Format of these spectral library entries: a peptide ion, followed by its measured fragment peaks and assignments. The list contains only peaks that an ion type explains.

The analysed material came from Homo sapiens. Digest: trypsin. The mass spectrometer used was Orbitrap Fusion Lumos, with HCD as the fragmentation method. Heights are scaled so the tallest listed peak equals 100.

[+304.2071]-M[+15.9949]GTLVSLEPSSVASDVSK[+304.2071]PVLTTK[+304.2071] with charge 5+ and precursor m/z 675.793
169.134	25	internal-PV-CO
173.128	25	internal-SL-CO
197.128	14	internal-PV
201.123	9	internal-SL
254.114	22	internal-PSS-H2O
272.124	8	internal-PSS
305.215	20	whole tag
310.213	7	internal-PVL
330.166	8	internal-SLE
371.193	9	internal-PSSV
442.230	10	internal-PSSVA
451.321	48	y1
452.251	7	b1
481.815	20	y6++
502.332	42	internal-SK[+304.2071]-H2O
520.342	20	internal-SK[+304.2071]
552.368	42	y2
592.309	22	b3-H2O
610.319	46	b3
653.416	64	y3
659.406	10	b4-CH4SO
697.966	17	y7++
723.404	92	b4
741.482	34	y8++
758.473	10	b5-CH4SO
766.500	43	y4
791.016	13	y9++
822.472	47	b5
848.530	10	y10++
891.494	48	b6-H2O
892.046	22	y11++
909.504	30	b6
927.563	22	y12++
944.611	10	y6-H2O
962.621	100	y6
1022.588	10	b7
1087.631	13	b8-CH4SO
1151.630	51	b8
Estimated probability: 0.99

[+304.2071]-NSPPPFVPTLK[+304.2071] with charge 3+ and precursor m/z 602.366
120.081	4	F immonium
171.112	21	internal-PT-CO
181.097	8	internal-PT-H2O
197.128	3	internal-VP
199.107	11	internal-PT
305.214	7	whole tag
342.181	4	internal-PPF
381.756	29	y4++
419.257	19	b1
439.233	8	internal-PPPF
441.249	5	internal-PPFV
451.320	76	y1
478.295	7	a2
488.279	63	b2-H2O
506.289	100	b2
538.301	8	internal-PPPFV
564.404	53	y2
585.332	9	b3-H2O
647.441	5	y3-H2O
665.451	39	y3
744.494	7	y4-H2O
762.504	84	y4
861.571	3	y5
916.520	12	a6
944.515	33	b6
1015.588	6	a7
1043.583	11	b7
1044.586	12	b7 13C
Estimated probability: 0.99

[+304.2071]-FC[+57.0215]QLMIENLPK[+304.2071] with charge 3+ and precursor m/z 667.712
274.690	11	y2++
305.214	6	whole tag
325.185	5	internal-NLP
339.166	5	internal-IEN-H2O
357.176	4	internal-IEN
451.320	25	y1
452.283	12	b1
548.373	100	y2
612.315	7	b2
740.372	49	b3
825.461	7	a4
853.456	40	b4
984.495	40	b5
1097.581	5	b6
Estimated probability: 0.99

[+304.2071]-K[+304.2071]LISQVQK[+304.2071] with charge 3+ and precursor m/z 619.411
305.214	28	whole tag
369.262	41	b1++
425.805	82	b2++
451.320	86	y1
482.347	77	b3++
525.863	38	b4++
562.352	30	y2-NH3
579.380	78	y2
589.892	99	b5++
613.736	28	precursor-NH3+++
639.426	49	b6++
678.448	64	y3
703.455	37	b7++
806.506	24	y4
893.539	100	y5
1006.624	30	y6
1119.708	34	y7
1178.776	21	b5
Estimated probability: 0.99

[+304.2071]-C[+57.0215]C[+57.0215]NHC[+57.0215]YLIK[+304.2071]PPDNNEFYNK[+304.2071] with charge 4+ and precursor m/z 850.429
110.071	38	H immonium
136.075	12	Y immonium
305.214	34	whole tag
438.692	34	b4++
451.319	37	y1
518.707	74	b5++
546.393	9	internal-IK[+304.2071]
565.362	44	y2
600.239	59	b6++
619.985	44	b9+++
656.781	47	b7++
667.267	26	internal-PPDNNE
713.323	22	b8++
728.426	51	y3
739.318	34	b3
771.380	60	y10++
822.540	13	internal-YLIK[+304.2071]
842.072	10	b15+++
875.494	27	y4
876.378	19	b4
929.474	100	b9++
987.531	25	y11++
1004.536	11	y5
1199.472	9	b6
1232.622	9	y7
1312.557	14	b7
1425.639	15	b8
1444.701	11	y9
1523.738	25	y10-H2O
1541.755	50	y10
Estimated probability: 0.99